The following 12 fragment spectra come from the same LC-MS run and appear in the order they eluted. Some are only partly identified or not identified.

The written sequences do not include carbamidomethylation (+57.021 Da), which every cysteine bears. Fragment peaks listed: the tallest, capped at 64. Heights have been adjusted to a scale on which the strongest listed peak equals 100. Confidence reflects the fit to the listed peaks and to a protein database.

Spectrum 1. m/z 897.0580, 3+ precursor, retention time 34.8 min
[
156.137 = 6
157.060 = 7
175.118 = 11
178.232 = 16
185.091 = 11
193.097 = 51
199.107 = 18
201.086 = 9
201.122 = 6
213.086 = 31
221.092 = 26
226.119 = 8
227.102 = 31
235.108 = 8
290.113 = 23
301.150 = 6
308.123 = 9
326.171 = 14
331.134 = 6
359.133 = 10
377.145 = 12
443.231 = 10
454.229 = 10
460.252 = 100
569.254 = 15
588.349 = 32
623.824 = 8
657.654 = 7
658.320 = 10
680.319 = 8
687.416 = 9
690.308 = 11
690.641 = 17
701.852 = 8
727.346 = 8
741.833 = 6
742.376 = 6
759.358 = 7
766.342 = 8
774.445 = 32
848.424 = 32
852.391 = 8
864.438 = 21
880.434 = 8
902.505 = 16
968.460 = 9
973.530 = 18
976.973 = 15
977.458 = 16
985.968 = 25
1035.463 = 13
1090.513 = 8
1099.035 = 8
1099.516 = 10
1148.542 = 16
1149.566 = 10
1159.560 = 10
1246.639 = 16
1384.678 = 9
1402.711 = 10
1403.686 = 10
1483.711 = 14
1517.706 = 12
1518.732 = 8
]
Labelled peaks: 175.118 [y1]; 460.252 [y4]; 588.349 [y5]; 687.416 [y6]; 774.445 [y7]; 902.505 [y8]; 973.530 [y9]; 1246.639 [y12]; 623.824 [y12^2]; 221.092 [b2]; 308.123 [b3]; 443.231 [y4-NH3]; 1402.711 [y14-H3PO4]; 701.852 [y14-H3PO4^2]; 741.833 [y14-H2O^2]; 1517.706 [y15-H3PO4]; 759.358 [y15-H3PO4^2]; 985.968 [y19-H3PO4^2]; 1099.035 [y21-H3PO4^2]; 290.113 [b3-H2O]; 377.145 [b4-H2O]; 193.097 [a2]; 185.091 [internal SP]; 199.107 [internal PE-CO]; 201.086 [internal EA]; 213.086 [internal PD]; 227.102 [internal PE]; 326.171 [internal PDI]; 454.229 [internal PDIQ]; 569.254 [internal PDIQD]
Candidate: GYSSPEPDIQDSS[Phospho]GSEAQSVKPSTR, 0.60; else GYSSPEPDIQDS[Phospho]SGSEAQSVKPSTR, 0.35

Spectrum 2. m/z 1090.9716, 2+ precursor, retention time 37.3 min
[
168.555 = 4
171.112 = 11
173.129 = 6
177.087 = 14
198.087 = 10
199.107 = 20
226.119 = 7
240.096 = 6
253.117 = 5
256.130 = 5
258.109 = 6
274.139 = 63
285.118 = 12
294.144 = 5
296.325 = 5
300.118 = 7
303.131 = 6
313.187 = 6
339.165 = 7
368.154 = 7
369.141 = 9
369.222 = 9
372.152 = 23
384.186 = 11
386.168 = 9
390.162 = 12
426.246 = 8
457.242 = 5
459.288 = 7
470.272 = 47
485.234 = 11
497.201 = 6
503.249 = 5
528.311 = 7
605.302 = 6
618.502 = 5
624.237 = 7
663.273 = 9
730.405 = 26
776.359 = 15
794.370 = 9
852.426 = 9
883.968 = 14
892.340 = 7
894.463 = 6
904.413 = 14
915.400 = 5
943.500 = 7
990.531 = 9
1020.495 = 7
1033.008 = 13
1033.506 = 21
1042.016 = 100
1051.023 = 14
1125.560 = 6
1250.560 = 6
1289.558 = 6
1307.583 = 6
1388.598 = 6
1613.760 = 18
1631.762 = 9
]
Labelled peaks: 177.087 [y2]; 274.139 [y3]; 1125.560 [y10]; 303.131 [b3]; 390.162 [b4]; 503.249 [b5]; 256.130 [y3-H2O]; 384.186 [y4-H2O]; 285.118 [b3-H2O]; 372.152 [b4-H2O]; 485.234 [b5-H2O]; 300.118 [internal PSD]; 368.154 [internal QQE-H2O]; 386.168 [internal QQE]
Candidate: SSQSLPSDSS[Phospho]PQLQQEQPTG, 0.70; else SSQSLPSDS[Phospho]SPQLQQEQPTG, 0.15; else SSQSLPS[Phospho]DSSPQLQQEQPTG, 0.05

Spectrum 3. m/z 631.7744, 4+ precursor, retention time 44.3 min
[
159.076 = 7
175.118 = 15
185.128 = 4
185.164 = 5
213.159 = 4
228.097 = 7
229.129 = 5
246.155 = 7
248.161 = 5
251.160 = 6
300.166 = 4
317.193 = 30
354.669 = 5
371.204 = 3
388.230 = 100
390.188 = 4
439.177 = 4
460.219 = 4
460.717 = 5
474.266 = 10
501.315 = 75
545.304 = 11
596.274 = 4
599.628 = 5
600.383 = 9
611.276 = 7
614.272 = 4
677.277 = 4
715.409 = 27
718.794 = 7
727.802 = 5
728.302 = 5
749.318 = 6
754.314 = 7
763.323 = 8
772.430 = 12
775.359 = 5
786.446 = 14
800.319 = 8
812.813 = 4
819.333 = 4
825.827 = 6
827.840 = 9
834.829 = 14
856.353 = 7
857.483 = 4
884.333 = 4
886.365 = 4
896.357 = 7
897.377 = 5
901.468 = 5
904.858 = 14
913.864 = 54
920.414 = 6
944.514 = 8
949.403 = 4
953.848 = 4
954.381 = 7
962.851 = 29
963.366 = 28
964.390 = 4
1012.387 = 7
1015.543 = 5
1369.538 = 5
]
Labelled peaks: 175.118 [y1]; 246.155 [y2]; 317.193 [y3]; 388.230 [y4]; 501.315 [y5]; 251.160 [y5^2]; 600.383 [y6]; 715.409 [y7]; 772.430 [y8]; 901.468 [y9]; 159.076 [b2]; 962.851 [b18^2]; 1012.387 [b19^2]; 229.129 [y2-NH3]; 300.166 [y3-NH3]; 371.204 [y4-NH3]; 228.097 [b3-H3PO4]; 886.365 [b9-H3PO4]; 677.277 [b13-H3PO4^2]; 727.802 [b14-H3PO4^2]; 763.323 [b15-H3PO4^2]; 827.840 [b16-H3PO4^2]; 856.353 [b17-H3PO4^2]; 913.864 [b18-H3PO4^2]; 953.848 [b18-H2O^2]; 185.128 [internal LA]; 185.164 [internal VL-CO]; 213.159 [internal VL]; 728.302 [b14-H3PO4^2 iso1]
Candidate: SAS[Phospho]TESGFHNHTDTAEGDVLAAAR, 0.50; else SASTES[Phospho]GFHNHTDTAEGDVLAAAR, 0.30; else SAST[Phospho]ESGFHNHTDTAEGDVLAAAR, 0.15

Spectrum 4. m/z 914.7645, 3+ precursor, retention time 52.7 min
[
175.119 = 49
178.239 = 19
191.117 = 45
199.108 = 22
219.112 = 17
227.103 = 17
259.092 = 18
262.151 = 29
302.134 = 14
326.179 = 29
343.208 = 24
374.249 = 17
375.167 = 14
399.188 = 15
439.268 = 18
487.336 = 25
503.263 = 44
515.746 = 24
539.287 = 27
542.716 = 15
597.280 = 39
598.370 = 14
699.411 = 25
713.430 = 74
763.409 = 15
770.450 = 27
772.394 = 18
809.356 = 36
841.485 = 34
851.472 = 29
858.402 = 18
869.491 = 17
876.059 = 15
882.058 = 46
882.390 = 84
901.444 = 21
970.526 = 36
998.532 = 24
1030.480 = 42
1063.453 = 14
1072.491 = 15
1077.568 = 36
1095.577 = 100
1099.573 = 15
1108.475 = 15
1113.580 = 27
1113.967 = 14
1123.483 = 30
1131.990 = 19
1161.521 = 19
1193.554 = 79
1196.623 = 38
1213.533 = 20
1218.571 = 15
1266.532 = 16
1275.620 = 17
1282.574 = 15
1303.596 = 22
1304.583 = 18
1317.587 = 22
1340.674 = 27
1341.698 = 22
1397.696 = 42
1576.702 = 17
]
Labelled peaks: 175.119 [y1]; 374.249 [y3]; 487.336 [y4]; 713.430 [y6]; 1193.554 [y10]; 597.280 [y10^2]; 503.263 [b4]; 772.394 [b7]; 901.444 [b8]; 1030.480 [b9]; 515.746 [b9^2]; 1161.521 [b10]; 598.370 [y5-H2O]; 869.491 [y8-H3PO4]; 998.532 [y9-H3PO4]; 1095.577 [y10-H3PO4]; 1196.623 [y11-H3PO4]; 439.268 [b4-CH4SO]; 1317.587 [b12-H2O]; 302.134 [internal TAE]; 375.167 [internal M[Oxidation]QV]; 399.188 [internal PTAE]
Candidate: KM[Oxidation]QVPTAEEMSSLTPESS[Phospho]PELAKR, 0.90; else KM[Oxidation]QVPTAEEMSSLTPES[Phospho]SPELAKR, 0.10
Backbone bonds with an ion: 10 of 23

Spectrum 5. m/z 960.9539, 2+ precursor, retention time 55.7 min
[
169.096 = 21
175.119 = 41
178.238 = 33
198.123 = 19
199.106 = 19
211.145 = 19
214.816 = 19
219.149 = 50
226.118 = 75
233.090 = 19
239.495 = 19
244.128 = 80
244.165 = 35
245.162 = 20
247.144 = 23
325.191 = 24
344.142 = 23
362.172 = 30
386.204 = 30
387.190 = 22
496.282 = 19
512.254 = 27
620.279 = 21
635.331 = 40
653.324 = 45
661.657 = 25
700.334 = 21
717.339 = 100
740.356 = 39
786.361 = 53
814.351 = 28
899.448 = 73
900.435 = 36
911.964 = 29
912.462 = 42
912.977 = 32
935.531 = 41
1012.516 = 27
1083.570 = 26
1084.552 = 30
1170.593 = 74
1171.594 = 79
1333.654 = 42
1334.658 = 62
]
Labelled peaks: 620.279 [y5]; 717.339 [y6]; 247.144 [b2]; 362.172 [b3]; 653.324 [b5]; 740.356 [b6]; 386.204 [y3-H2O]; 387.190 [y3-NH3]; 786.361 [y7-H3PO4]; 899.448 [y8-H3PO4]; 1012.516 [y9-H3PO4]; 1083.570 [y10-H3PO4]; 1170.593 [y11-H3PO4]; 1333.654 [y12-H3PO4]; 635.331 [b5-H2O]; 219.149 [a2]; 911.964 [p-H3PO4^2]; 244.128 [internal DK]; 912.462 [p-H3PO4^2 iso1]; 1171.594 [y11-H3PO4 iso1]; 1334.658 [y12-H3PO4 iso1]
Candidate: FVDKYSALLS[Phospho]PSEQEK, 0.99
Backbone bonds with an ion: 6 of 15
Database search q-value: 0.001

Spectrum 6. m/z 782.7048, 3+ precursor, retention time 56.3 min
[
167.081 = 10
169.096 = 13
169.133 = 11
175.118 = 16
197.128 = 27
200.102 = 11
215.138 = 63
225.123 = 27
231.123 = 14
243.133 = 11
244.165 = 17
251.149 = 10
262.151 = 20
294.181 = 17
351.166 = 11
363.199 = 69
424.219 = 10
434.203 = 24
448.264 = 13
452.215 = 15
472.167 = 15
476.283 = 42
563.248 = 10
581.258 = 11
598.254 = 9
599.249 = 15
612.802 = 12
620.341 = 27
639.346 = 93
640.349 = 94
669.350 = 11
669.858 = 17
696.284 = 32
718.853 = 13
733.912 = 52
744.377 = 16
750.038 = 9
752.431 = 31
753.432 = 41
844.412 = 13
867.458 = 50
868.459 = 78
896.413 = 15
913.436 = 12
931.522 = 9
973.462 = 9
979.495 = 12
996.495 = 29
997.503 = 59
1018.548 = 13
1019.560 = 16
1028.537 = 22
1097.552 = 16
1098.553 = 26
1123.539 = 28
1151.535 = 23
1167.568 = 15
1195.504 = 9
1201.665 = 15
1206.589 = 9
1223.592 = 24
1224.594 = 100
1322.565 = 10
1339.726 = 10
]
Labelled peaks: 294.181 [y2]; 262.151 [y4^2]; 620.341 [y5]; 931.522 [y8]; 896.413 [b8]; 1151.535 [b11]; 1123.539 [a11]
Candidate: EASRPPEEPSAPS[Phospho]PTLPTQFK, 0.50; else EASRPPEEPS[Phospho]APSPTLPTQFK, 0.25; else other, 0.25

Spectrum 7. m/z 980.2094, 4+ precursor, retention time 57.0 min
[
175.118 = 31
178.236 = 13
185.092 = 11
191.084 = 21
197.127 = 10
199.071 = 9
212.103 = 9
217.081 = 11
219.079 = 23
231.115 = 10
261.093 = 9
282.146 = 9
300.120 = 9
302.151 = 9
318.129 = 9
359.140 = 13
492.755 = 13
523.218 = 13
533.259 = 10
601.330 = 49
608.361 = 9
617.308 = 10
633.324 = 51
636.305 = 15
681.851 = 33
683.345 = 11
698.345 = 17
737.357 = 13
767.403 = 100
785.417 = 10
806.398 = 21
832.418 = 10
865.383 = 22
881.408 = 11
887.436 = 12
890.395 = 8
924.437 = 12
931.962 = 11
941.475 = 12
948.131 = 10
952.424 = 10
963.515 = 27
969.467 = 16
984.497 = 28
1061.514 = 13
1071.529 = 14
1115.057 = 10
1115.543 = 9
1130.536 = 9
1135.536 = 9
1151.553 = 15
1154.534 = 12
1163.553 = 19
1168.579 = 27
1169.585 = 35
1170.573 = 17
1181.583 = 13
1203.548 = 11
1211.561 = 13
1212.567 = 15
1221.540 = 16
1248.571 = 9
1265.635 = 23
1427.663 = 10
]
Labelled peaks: 175.118 [y1]; 617.308 [y6]; 887.436 [y10]; 984.497 [y11]; 492.755 [y11^2]; 1071.529 [y12]; 1168.579 [y13]; 1265.635 [y14]; 633.324 [y14^2]; 681.851 [y15^2]; 737.357 [b8]; 1248.571 [b39^3]; 1151.553 [y13-NH3]; 212.103 [internal PGG]; 282.146 [internal PPS]; 1169.585 [y13 iso1]
Candidate: SSGGTPLHS[Phospho]PLHTPRAS[Phospho]PTGTPGTTPPPSPGGGVGGAAWR, 0.15; else SSGGTPLHS[Phospho]PLHT[Phospho]PRASPTGTPGTTPPPSPGGGVGGAAWR, 0.05; else SSGGTPLHSPLHT[Phospho]PRAS[Phospho]PTGTPGTTPPPSPGGGVGGAAWR, 0.05; else other, 0.75

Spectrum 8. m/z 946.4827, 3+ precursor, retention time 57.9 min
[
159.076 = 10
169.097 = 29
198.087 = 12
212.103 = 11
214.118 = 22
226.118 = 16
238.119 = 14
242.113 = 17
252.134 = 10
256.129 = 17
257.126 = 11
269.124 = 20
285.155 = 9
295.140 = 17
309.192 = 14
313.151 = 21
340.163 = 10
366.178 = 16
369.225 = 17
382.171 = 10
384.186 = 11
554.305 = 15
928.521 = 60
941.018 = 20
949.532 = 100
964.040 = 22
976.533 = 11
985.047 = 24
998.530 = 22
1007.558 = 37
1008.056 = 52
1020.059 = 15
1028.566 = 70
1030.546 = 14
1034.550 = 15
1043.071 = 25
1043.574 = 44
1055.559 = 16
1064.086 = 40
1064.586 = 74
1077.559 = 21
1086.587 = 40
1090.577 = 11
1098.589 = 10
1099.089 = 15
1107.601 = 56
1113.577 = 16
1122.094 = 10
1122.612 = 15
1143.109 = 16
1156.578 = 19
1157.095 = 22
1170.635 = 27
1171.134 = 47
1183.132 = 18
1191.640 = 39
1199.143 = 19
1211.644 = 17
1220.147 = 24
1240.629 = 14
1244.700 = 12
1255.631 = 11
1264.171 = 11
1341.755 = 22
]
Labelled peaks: 369.225 [y3]; 1107.601 [y9]; 554.305 [y9^2]; 998.530 [y17^2]; 1077.559 [y19^2]; 1156.578 [y21^2]; 1240.629 [y23^2]; 214.118 [b3]; 1090.577 [y9-NH3]; 949.532 [y17-H3PO4^2]; 985.047 [y18-H3PO4^2]; 1028.566 [y19-H3PO4^2]; 1064.086 [y20-H3PO4^2]; 1143.109 [y22-H3PO4^2]; 1191.640 [y23-H3PO4^2]; 1220.147 [y24-H3PO4^2]; 340.163 [b5-H2O]; 226.118 [internal GPA]; 238.119 [internal PAS-H2O]; 242.113 [internal SGP]; 256.129 [internal PAS]; 313.151 [internal ASGP]; 1064.586 [y20-H3PO4^2 iso1]
Candidate: AAASGPASASAPAAEILLT[Phospho]PAREERPPR, 0.90
Backbone bonds with an ion: 7 of 27
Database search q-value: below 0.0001

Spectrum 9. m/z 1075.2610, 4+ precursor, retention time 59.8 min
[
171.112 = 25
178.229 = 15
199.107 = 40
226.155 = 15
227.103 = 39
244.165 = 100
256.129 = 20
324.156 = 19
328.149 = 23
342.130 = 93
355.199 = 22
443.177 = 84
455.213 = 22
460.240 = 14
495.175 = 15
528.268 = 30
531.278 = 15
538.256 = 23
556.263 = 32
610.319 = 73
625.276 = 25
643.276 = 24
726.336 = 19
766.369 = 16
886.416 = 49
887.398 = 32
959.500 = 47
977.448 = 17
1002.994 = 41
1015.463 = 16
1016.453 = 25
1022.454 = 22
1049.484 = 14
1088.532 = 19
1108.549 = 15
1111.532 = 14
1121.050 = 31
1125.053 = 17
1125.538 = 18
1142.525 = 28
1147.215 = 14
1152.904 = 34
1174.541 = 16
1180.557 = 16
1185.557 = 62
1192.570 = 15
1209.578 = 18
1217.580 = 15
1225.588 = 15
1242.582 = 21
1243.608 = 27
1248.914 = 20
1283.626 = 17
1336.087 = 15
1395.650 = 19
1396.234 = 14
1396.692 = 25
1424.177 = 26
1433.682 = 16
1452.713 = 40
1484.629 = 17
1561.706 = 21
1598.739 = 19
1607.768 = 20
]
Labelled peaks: 244.165 [y2]; 460.240 [y4]; 531.278 [y5]; 886.416 [y8]; 1015.463 [y9]; 1242.582 [y11]; 1452.713 [y13]; 1185.557 [y32^3]; 199.107 [b2]; 328.149 [b3]; 443.177 [b4]; 556.263 [b5]; 226.155 [y2-H2O]; 355.199 [y3-H2O]; 1125.053 [y21-NH3^2]; 1424.177 [y26-H3PO4^2]; 1607.768 [y29-NH3^2]; 538.256 [b5-H2O]; 625.276 [b6-H2O]; 726.336 [b7-H2O]; 1049.484 [b10-H2O]; 1433.682 [b14-NH3]; 171.112 [a2]; 528.268 [a5]; 227.103 [internal PE]; 324.156 [internal PPE]; 342.130 [internal PED]; 455.213 [internal PEDI]; 610.319 [internal PPEGTK]
Candidate: TPEDISTPPEGTKPCLQT[Phospho]PVTSERGSPIVQEPEEASEPK, 0.30; else TPEDISTPPEGTKPCLQTPVTSERGS[Phospho]PIVQEPEEASEPK, 0.25; else TPEDIST[Phospho]PPEGTKPCLQTPVTSERGSPIVQEPEEASEPK, 0.15; else TPEDISTPPEGTKPCLQTPVTS[Phospho]ERGSPIVQEPEEASEPK, 0.05; else other, 0.25

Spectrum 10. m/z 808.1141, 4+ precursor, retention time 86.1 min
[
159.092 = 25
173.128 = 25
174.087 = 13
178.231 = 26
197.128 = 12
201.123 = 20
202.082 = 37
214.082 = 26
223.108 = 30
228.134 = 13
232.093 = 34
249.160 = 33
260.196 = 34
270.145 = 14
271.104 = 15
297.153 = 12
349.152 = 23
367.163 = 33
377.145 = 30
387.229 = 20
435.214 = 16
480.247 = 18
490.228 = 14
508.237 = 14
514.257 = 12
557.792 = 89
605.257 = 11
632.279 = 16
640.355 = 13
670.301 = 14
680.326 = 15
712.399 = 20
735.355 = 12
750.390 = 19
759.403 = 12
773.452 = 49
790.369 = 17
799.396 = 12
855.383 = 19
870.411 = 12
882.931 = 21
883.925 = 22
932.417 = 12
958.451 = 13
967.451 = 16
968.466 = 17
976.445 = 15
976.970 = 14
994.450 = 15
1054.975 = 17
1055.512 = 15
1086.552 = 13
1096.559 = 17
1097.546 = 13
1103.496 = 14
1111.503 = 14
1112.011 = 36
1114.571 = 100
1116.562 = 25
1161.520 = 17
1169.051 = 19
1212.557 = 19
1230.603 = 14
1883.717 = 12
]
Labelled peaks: 260.196 [y2]; 773.452 [y6]; 387.229 [y6^2]; 1114.571 [y9]; 557.792 [y9^2]; 232.093 [b3]; 508.237 [b5]; 1096.559 [y9-H2O]; 1097.546 [y9-NH3]; 882.931 [y15-H3PO4^2]; 1112.011 [y19-H3PO4^2]; 214.082 [b3-H2O]; 377.145 [b4-H2O]; 490.228 [b5-H2O]; 605.257 [b6-NH3]; 480.247 [a5]; 173.128 [internal SI-CO]; 174.087 [internal NS-CO]; 201.123 [internal SI]; 202.082 [internal NS]; 228.134 [internal LN]; 159.092 [imm W]
Candidate: SGSYLNSSINSAWS[Phospho]EHSLDPEDIRDELK, 0.45; else SGSYLNSSINSAWSEHS[Phospho]LDPEDIRDELK, 0.40; else other, 0.15

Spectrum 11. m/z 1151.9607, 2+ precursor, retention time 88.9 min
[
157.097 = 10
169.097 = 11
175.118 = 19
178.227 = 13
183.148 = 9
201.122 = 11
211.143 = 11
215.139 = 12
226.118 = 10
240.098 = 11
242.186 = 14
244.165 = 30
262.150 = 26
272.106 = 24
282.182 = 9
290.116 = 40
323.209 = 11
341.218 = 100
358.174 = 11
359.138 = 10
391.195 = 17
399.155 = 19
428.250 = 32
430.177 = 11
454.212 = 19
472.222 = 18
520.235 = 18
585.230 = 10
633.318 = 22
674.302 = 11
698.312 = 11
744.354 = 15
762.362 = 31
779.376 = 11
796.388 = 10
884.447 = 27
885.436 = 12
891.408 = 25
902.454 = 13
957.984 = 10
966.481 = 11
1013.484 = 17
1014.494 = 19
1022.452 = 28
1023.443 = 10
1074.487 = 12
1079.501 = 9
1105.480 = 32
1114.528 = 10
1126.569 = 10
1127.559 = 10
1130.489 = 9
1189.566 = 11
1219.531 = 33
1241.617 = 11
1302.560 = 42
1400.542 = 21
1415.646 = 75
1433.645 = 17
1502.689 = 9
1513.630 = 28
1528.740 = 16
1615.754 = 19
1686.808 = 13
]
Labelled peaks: 175.118 [y1]; 262.150 [y2]; 391.195 [y3]; 520.235 [y4]; 633.318 [y5]; 762.362 [y6]; 891.408 [y7]; 1022.452 [y8]; 290.116 [b3]; 744.354 [y6-H2O]; 1105.480 [y9-H3PO4]; 1219.531 [y10-H3PO4]; 1400.542 [y11-H3PO4]; 1513.630 [y12-H3PO4]; 272.106 [b3-H2O]; 674.302 [b7-H2O]
Candidate: AMSMASILT[Phospho]NT[Phospho]MEELEESR, 0.80; else AMSMAS[Phospho]ILTNT[Phospho]MEELEESR, 0.15

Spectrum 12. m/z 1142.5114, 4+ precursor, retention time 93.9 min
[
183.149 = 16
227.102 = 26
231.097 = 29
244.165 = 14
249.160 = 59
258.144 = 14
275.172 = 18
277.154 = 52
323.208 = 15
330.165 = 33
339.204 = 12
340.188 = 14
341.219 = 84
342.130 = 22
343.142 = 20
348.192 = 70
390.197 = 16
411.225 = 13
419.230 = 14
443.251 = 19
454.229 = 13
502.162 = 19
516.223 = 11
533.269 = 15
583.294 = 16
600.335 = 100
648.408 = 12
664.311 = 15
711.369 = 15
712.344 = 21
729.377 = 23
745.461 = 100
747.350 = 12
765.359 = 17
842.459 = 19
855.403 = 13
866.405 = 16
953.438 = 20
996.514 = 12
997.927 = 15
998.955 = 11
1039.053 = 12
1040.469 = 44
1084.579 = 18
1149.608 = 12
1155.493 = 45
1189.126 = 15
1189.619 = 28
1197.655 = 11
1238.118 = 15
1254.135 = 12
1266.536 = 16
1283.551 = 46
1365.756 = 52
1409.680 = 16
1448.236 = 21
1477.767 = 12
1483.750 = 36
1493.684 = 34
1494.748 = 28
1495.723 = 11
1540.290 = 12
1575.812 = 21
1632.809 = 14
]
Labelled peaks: 533.269 [y4]; 664.311 [y5]; 765.359 [y6]; 866.405 [y7]; 953.438 [y8]; 1040.469 [y9]; 1155.493 [y10]; 1283.551 [y11]; 1493.684 [y13]; 747.350 [y13^2]; 997.927 [y17^2]; 1266.536 [y11-NH3]
Candidate: EIAS[Phospho]PSS[Phospho]PVKVEVTITDQALESMPEDCPIQDSSTTMQTER, 0.40; else EIAS[Phospho]PS[Phospho]SPVKVEVTITDQALESMPEDCPIQDSSTTMQTER, 0.10; else EIASPS[Phospho]S[Phospho]PVKVEVTITDQALESMPEDCPIQDSSTTMQTER, 0.05; else EIAS[Phospho]PSSPVKVEVT[Phospho]ITDQALESMPEDCPIQDSSTTMQTER, 0.05; else other, 0.40
Probable second peptide in the scan: YIAIASTTVETAEPEKEVEPALELLEPIDQK (3+), giving 275.172 [y2]; 277.154 [b2]; 348.192 [b3]; 390.197 [y3]; 600.335 [y5]; 729.377 [y6]; 842.459 [y7]; 1365.756 [y12]

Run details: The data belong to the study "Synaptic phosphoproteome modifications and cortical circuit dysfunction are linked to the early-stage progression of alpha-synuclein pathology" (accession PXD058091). Biological source: Mus musculus. Conditions of this sample: strain: C57; material: sensorimotor cortex homogenate; treatment: alpha-synuclein preformed fibrils; time: 3 months post-injection; extract: phosphopeptide enrichment (PolyMAC). The protease here was trypsin. The instrument was Orbitrap Fusion Lumos, and the fragmentation method was HCD.